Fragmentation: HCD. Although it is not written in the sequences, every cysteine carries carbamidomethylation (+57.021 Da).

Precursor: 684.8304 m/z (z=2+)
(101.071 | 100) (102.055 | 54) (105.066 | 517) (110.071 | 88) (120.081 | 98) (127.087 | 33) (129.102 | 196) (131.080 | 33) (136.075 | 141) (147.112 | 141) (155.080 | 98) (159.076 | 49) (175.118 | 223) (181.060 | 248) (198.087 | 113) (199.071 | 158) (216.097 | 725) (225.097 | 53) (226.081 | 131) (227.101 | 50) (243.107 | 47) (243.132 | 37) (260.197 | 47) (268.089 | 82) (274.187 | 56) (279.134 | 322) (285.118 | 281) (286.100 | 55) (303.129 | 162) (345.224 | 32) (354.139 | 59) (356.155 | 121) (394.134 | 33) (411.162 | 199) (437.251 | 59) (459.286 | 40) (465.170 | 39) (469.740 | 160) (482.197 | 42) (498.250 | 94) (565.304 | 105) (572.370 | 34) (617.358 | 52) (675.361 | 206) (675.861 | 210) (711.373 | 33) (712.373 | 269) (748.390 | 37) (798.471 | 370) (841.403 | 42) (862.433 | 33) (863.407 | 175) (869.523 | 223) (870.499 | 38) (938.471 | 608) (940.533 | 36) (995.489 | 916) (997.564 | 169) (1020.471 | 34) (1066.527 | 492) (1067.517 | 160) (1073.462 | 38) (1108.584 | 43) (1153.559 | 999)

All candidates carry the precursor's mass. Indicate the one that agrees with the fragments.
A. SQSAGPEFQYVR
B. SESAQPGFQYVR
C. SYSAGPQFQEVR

A: SQSAGPEFQYVR.

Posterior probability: 0.99
Ions assigned: 175.118 is y1 +R, 274.187 is y2 +V, 437.251 is y3 +Y, 565.304 is y4 +Q, 712.373 is y5 +F, 938.471 is y7 +PE, 469.740 is y7++, 995.489 is y8 +G, 498.250 is y8++, 1066.527 is y9 +A, 1153.559 is y10 +S, 216.097 is b2 +SQ, 303.129 is b3 +S, 198.087 is b2-H2O, 199.071 is b2-NH3, 285.118 is b3-H2O, 286.100 is b3-NH3, 356.155 is b4-H2O, 127.087 is internal GP-CO, 131.080 is internal SA-CO, 155.080 is internal GP, 159.076 is internal SA, 227.101 is internal PE, 101.071 is imm(Q), 102.055 is imm(E), 120.081 is imm(F), 136.075 is imm(Y)